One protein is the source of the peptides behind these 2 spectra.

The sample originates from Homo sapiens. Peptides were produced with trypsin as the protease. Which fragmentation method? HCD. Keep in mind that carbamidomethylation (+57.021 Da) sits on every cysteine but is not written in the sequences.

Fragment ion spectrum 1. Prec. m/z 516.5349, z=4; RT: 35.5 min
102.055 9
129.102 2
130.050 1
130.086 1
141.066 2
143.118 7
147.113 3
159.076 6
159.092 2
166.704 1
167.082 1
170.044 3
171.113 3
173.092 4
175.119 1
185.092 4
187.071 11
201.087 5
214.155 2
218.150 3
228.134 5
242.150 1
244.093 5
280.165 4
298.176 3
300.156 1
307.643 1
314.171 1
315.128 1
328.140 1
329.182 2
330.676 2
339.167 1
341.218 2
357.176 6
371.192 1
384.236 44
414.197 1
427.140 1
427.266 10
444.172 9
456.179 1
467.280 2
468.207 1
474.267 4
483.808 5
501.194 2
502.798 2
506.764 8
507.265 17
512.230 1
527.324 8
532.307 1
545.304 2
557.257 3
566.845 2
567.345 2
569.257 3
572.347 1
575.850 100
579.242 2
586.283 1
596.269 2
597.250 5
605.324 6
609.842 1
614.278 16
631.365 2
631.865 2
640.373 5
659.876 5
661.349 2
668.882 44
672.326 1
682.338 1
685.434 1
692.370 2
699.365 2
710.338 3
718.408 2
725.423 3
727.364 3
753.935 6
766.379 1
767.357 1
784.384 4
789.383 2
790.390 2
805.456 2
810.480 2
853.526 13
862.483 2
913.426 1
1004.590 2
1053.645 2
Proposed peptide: AENEIGIGEPSLPSRPVVAK
Reliability: very high
Marked peaks: 575.850 y11++, 384.236 y11+++, 668.882 y13++, 614.278 b6+, 853.526 y8+, 187.071 internal GE, 427.266 y8++, 444.172 b4+, 102.055 Imm-E, 527.324 y10++, 143.118 internal IG-CO, 753.935 y15++, 357.176 internal NEI, 159.076 internal GE-CO, 659.876 y13-H2O++, 244.093 internal EN, 597.250 b6-NH3+, 228.134 internal GIG, 640.373 y12++, 201.087 b2+, 483.808 y9++, 173.092 a2+, 784.384 b8+, 280.165 internal PSL-H2O, 185.092 internal PS, 218.150 y2+, 557.257 b5+, 727.364 b7+, 147.113 y1+, 725.423 y14++, 171.113 internal IG, 298.176 internal PSL, 710.338 b7-NH3+, 567.345 y11-H2O++ M+1, 631.865 y12-H2O++ M+1, 596.269 b6-H2O+, 631.365 y12-H2O++, 129.102 y1-H2O+, 566.845 y11-H2O++, 341.218 internal IGIG, 1053.645 y10+, 699.365 a7+, 810.480 y16++, 315.128 b3+, 300.156 internal EIG, 167.082 internal PS-H2O, 767.357 b8-NH3+, 414.197 internal NEIG, 913.426 b9+, 766.379 b8-H2O+, 586.283 a6+, 130.086 y1-NH3+, 339.167 internal NEI-H2O

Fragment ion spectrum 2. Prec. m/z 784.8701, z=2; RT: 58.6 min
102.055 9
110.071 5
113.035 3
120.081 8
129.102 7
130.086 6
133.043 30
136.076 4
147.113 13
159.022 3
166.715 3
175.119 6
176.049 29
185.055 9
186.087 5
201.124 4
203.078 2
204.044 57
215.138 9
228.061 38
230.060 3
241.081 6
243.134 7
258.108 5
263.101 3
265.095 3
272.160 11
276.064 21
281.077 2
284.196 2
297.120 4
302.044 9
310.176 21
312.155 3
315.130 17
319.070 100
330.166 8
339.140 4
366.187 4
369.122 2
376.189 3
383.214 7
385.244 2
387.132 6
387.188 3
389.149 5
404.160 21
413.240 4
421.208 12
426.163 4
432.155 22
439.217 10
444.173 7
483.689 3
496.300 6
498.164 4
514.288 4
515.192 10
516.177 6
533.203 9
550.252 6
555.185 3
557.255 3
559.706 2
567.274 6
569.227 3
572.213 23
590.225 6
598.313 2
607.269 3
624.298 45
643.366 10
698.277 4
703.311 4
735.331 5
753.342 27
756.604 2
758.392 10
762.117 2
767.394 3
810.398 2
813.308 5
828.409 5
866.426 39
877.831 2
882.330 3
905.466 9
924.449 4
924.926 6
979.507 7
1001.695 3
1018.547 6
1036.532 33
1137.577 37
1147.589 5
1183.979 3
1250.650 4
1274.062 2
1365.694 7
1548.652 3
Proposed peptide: [Carbamyl]-CDITGLLEGQEYK
Reliability: very high
Marked peaks: 319.070 b2+, 204.044 b1+, 624.298 y5+, 866.426 y7+, 1137.577 y10+, 1036.532 y9+, 133.043 Imm-C(cam), 176.049 a1+, 753.342 y6+, 572.213 b5-H2O+, 432.155 b3+, 404.160 a3+, 310.176 y2+, 315.130 internal EGQ, 147.113 y1+, 421.208 y3-H2O+, 272.160 internal ITG, 515.192 b4-H2O+, 439.217 y3+, 533.203 b4+, 102.055 Imm-E, 215.138 internal IT, 330.166 internal DIT, 129.102 y1-H2O+, 979.507 y8+, 1365.694 y12+, 444.173 internal EGQE, 243.134 internal LE, 567.274 y4+, 130.086 y1-NH3+, 590.225 b5+, 550.252 y4-NH3+, 735.331 y6-H2O+, 186.087 internal GQ, 258.108 internal QE, 297.120 internal EGQ-H2O, 413.240 internal GLLE, 703.311 b6+, 136.076 Imm-Y, 387.188 internal DITG, 312.155 internal DIT-H2O, 607.269 y5-NH3+, 385.244 internal ITGL, 284.196 internal GLL

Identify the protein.
Titin (TTN, Q8WZ42).